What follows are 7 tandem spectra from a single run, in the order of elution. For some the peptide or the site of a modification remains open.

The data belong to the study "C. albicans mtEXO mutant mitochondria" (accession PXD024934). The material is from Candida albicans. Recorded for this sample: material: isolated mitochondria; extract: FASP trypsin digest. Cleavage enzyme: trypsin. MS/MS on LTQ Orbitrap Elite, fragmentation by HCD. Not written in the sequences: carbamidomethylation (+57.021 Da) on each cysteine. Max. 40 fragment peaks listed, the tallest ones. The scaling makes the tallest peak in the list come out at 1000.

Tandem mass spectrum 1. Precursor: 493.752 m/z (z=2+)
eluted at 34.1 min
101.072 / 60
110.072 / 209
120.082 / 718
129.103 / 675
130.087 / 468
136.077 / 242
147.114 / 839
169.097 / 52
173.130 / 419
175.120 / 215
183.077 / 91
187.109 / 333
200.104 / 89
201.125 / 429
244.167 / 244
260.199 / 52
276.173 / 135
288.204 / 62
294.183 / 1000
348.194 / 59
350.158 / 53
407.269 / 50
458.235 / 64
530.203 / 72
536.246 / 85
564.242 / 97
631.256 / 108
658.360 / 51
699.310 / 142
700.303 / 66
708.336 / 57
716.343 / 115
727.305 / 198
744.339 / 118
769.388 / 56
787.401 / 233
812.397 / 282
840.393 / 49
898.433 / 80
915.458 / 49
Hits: {"AQENVYIK with a sodium ion in place of a proton (+21.982 Da) (unlocalised)": "good"}
Peak annotations:
- y1+, 147.11
- y1-H2O+, 129.10
- y1-NH3+, 130.09
- a7+, 812.40
- immonium Y, 136.08
- y6+, 787.40
- b6+, 727.31
- a6+, 699.31
- b5+, 564.24
- b2-NH3+, 183.08
- b2+, 200.10
- a5+, 536.25
- y7-NH3+, 898.43
- y7++, 458.24
- immonium Q, 101.07
- y6-H2O+, 769.39
- y2+, 260.20
- b7+, 840.39
- y7+, 915.46

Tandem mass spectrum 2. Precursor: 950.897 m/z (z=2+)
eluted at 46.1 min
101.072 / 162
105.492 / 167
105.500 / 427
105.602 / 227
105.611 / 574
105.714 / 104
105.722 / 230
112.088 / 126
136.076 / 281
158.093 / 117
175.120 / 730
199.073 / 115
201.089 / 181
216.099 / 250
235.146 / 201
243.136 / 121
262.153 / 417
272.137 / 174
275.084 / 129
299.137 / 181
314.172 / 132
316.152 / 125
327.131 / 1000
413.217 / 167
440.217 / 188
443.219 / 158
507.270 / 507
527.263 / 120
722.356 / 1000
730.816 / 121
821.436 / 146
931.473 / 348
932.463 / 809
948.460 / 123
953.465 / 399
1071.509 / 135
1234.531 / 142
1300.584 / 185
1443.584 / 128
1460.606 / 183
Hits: {"YVNCEADEVEDYHEK with an M+1 precursor": "tentative"}
Peak annotations:
- immonium Y, 136.08
- a2+, 235.15
- y3+, 413.22
- y10+, 1234.53

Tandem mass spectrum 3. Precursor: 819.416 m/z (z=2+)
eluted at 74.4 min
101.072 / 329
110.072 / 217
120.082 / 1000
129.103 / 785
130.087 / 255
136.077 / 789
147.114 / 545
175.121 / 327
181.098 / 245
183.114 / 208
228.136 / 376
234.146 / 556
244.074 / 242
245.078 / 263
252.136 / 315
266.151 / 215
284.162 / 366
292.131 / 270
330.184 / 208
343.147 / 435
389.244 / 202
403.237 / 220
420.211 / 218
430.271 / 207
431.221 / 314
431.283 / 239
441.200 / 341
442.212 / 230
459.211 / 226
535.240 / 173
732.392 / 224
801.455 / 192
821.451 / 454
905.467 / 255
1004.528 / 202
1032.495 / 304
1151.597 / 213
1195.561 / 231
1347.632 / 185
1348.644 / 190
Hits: {"INEEFVEKLDGESK with an M+1 precursor": "firm"}
Peak annotations:
- immonium F, 120.08
- y1-H2O+, 129.10
- y2+, 234.15
- y1+, 147.11
- b2+, 228.14
- y1-NH3+, 130.09
- y8+, 905.47
- y4+, 420.21
- y10+, 1151.60
- y9+, 1004.53
- y5+, 535.24

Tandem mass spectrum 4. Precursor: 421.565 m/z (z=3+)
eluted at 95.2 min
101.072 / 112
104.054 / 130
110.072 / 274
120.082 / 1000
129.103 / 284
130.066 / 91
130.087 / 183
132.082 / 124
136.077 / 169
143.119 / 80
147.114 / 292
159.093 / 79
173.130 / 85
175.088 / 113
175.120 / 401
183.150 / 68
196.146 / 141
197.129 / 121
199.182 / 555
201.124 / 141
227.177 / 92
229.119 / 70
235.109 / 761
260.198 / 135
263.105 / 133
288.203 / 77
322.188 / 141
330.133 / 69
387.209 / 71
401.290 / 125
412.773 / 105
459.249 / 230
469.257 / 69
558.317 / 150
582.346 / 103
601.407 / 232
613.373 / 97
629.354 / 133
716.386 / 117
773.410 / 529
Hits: {"LIDFGSAVHFR with an M+1 precursor": "firm"}
Peak annotations:
- immonium F, 120.08
- int. DF-CO, 235.11
- a2+, 199.18
- y7+, 773.41
- y1+, 175.12
- immonium H, 110.07
- y3+, 459.25
- y4+, 558.32
- y2+, 322.19
- int. ID-CO, 201.12
- int. DF, 263.11
- y5+, 629.35
- y6+, 716.39
- b2+, 227.18
- y7++, 387.21
- int. ID, 229.12

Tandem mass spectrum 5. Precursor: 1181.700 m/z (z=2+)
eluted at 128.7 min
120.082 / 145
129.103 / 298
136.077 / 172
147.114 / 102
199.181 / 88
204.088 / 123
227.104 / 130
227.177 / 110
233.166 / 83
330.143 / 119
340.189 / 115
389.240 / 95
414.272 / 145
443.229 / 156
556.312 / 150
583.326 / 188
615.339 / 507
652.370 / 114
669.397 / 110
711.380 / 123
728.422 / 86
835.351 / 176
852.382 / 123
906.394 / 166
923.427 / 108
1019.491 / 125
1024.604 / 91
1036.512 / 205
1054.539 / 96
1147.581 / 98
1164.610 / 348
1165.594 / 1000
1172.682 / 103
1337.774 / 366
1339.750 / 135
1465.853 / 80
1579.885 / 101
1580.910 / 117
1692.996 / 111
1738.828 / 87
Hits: {"LLSNQLLNKPAILTNLPELEK with an M+1 precursor": "firm"}
Peak annotations:
- y5+, 615.34
- y12+, 1337.77
- y1-H2O+, 129.10
- int. LSNQ, 443.23
- b5+, 556.31
- int. SNQ, 330.14
- int. LPE, 340.19
- b6-NH3+, 652.37
- y15+, 1693.00
- b6+, 669.40
- b2+, 227.18
- prec-NH3++, 1172.68
- y1+, 147.11
- y3+, 389.24
- a2+, 199.18
- y6+, 728.42

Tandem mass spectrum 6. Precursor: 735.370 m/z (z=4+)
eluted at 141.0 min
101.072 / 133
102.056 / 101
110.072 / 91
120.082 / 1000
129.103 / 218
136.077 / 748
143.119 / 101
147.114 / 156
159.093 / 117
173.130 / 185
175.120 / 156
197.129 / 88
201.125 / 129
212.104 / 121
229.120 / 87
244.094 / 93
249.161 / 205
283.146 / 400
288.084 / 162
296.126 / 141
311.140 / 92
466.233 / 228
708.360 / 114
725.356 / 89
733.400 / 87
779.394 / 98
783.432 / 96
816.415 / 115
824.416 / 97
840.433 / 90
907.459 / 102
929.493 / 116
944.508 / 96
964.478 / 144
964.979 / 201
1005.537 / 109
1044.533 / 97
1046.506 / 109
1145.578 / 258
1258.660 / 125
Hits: {"FYDPEKGTIQIGDDVITDLNLNHYR with an M+2 precursor": "good"}
Peak annotations:
- immonium F, 120.08
- immonium Y, 136.08
- a2+, 283.15
- y9+, 1145.58
- int. GDD, 288.08
- y1+, 175.12
- immonium Q, 101.07
- int. DL-CO, 201.13
- y10+, 1258.66
- y7+, 929.49
- y6+, 816.42
- immonium E, 102.06
- y8+, 1044.53
- b2+, 311.14
- immonium H, 110.07
- int. DL, 229.12

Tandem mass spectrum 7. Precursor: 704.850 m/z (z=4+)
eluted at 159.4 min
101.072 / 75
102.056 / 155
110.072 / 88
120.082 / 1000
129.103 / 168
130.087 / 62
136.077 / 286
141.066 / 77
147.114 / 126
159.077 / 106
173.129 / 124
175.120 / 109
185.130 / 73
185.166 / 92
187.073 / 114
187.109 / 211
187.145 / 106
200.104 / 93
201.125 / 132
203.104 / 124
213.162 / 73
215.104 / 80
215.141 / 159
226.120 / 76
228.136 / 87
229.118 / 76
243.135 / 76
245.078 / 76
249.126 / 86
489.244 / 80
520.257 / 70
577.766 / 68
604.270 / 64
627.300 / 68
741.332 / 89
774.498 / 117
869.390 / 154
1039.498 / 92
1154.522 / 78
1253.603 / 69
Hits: {"LTIDEVAQEFNTSIVDGLGAHDAENR with an M+2 precursor": "good"}
Peak annotations:
- immonium F, 120.08
- int. VD-CO, 187.11
- b2+, 215.14
- immonium E, 102.06
- y8+, 869.39
- int. SI, 201.13
- int. SI-CO, 173.13
- int. DA, 187.07
- y1+, 175.12
- a2+, 187.15
- int. DA-CO, 159.08
- int. AQ, 200.10
- int. IV-CO, 185.17
- y10+, 1039.50
- y6+, 741.33
- immonium H, 110.07
- int. GLG, 228.14
- int. VD, 215.10
- y4+, 489.24
- y11+, 1154.52
- int. ID, 229.12
- int. DE, 245.08
- immonium Q, 101.07
- int. IV, 213.16
- y10++, 520.26
- y12+, 1253.60
- y11++, 577.77
- y12++, 627.30
- y5+, 604.27